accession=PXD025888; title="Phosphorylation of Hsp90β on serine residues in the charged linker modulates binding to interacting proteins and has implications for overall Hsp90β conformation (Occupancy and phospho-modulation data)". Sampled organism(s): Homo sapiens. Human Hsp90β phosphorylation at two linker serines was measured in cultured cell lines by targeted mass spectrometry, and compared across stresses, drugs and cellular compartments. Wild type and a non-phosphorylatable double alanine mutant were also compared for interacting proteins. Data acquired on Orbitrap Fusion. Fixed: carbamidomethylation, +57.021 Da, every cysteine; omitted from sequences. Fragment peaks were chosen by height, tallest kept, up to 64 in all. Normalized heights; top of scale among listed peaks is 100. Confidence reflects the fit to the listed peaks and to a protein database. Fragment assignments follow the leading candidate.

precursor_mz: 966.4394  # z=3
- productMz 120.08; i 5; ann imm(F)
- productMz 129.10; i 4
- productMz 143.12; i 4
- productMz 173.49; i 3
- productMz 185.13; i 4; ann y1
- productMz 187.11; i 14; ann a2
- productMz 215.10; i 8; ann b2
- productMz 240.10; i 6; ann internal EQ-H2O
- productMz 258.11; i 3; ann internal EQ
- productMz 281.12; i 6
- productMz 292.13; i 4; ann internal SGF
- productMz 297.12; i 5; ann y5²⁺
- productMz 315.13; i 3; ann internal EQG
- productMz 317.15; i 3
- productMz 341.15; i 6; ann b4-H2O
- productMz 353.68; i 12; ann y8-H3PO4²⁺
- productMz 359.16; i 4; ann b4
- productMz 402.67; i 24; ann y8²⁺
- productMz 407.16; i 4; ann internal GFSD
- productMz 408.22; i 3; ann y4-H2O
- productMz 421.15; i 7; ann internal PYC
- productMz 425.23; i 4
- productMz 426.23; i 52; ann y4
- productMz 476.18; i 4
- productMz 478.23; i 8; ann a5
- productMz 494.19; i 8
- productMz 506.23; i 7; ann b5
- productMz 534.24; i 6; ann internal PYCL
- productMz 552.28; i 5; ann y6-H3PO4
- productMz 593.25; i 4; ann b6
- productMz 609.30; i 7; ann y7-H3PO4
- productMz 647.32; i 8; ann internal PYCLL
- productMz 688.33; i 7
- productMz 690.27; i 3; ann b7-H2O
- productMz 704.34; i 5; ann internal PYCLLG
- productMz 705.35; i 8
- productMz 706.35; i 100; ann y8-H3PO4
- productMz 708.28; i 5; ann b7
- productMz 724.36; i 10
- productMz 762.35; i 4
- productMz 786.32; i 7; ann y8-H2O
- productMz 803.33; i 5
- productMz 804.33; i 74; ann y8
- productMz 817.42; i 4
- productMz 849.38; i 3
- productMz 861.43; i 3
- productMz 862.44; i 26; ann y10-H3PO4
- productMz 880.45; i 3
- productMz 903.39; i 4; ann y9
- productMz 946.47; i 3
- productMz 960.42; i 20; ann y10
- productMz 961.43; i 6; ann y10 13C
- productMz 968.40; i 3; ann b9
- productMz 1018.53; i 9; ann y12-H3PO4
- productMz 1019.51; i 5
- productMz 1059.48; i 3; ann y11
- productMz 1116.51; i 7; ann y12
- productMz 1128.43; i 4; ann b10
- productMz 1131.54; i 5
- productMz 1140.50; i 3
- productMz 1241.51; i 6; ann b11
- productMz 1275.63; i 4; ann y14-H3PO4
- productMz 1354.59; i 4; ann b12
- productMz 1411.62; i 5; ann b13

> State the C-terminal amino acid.
That is arginine (R).

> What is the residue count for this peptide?
Residue count: 28.

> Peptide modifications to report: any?
Yes, this peptide has phosphorylation on S24 and a heavy SILAC label on R28.

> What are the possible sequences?
#1 DVSGFSDPYCLLGIEQGVGVPGGS(+79.97)PGSR(+10.01): 0.99

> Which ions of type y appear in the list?
y1, y4, y5, y8, y9, y10, y11 and y12.

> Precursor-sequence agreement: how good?
The deviation from the calculated m/z of 966.4399 is -0.5 ppm.